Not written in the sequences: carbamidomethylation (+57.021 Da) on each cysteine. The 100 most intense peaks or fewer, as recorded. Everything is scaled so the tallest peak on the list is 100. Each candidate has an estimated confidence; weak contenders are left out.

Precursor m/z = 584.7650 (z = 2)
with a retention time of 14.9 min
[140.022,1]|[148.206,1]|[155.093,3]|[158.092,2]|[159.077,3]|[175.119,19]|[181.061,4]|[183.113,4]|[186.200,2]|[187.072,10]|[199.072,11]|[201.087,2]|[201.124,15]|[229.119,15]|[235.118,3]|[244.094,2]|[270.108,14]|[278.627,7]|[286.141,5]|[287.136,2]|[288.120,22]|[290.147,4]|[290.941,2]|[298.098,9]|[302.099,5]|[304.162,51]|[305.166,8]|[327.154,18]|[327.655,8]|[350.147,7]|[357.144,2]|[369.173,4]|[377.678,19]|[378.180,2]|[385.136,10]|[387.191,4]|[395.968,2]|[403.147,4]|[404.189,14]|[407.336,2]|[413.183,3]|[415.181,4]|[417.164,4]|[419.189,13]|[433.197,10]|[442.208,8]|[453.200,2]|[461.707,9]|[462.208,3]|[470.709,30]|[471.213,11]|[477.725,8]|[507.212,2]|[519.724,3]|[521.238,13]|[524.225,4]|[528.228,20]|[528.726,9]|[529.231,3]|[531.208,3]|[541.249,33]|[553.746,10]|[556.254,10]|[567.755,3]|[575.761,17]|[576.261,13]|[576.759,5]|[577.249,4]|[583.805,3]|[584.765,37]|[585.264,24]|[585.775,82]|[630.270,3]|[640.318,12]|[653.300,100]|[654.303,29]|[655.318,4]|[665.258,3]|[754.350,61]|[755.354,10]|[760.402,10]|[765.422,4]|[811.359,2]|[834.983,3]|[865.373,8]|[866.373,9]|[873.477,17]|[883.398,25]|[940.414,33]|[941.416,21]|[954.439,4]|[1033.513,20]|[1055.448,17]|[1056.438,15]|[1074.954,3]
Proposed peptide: LDGQ(deam)TPHDER
Match confidence: 99%
Close rivals: none in contention
Modified residues: deamidation on Q4
Matched intensity: 68%
Backbone bonds with an ion: 9 of 9
Taxon: Homo sapiens
Precursor neutral mass: 1167.515 Da
Fragment ions:
158.092 → y1-17
159.077 → internal GQ(deam)-28
175.119 → y1
187.072 → internal GQ(deam)
201.124 → a2
229.119 → b2
235.118 → internal PH
270.108 → internal GQ(deam)T-18
286.141 → b3
287.136 → y2-17
288.120 → internal GQ(deam)T
302.099 → internal DGQ(deam)
304.162 → y2
305.166 → y2 M+1
327.154 → y5(2+)
327.655 → y5(2+) M+1
350.147 → internal PHD
377.678 → y6(2+)
378.180 → y6(2+) M+1
387.191 → a4
403.147 → internal DGQ(deam)T
415.181 → b4
419.189 → y3
433.197 → y7-18(2+)
461.707 → y8-18(2+)
462.208 → y8-18(2+) M+1
470.709 → y8(2+)
471.213 → y8(2+) M+1
528.228 → y9(2+)
528.726 → y9(2+) M+1
529.231 → y9(2+) M+2
556.254 → y4
575.761 → p-18(2+)
576.261 → p-18(2+) M+1
576.759 → p-18(2+) M+2
584.765 → p(2+)
585.264 → p(2+) M+1
653.300 → y5
654.303 → y5 M+1
754.350 → y6
755.354 → y6 M+1
865.373 → b8
866.373 → y7-17
883.398 → y7
940.414 → y8
941.416 → y8 M+1
1055.448 → y9

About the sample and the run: The sample derives from Homo sapiens. A COFRADIC protocol is applied to enrich ubiquitinated peptides from a native human Jurkat cell lysate and map endogenous ubiquitination sites without tagged ubiquitin or remnant antibodies. A single lysate was processed and its COFRADIC fractions were analysed separately by LC-MS/MS. Conditions of this sample: run type: fraction series; strain: Jurkat; material: cell lysate; extract: ubiquitinated peptides (COFRADIC enrichment); method: Q Exactive. The enzyme used for digestion was trypsin. Dissociation method: HCD.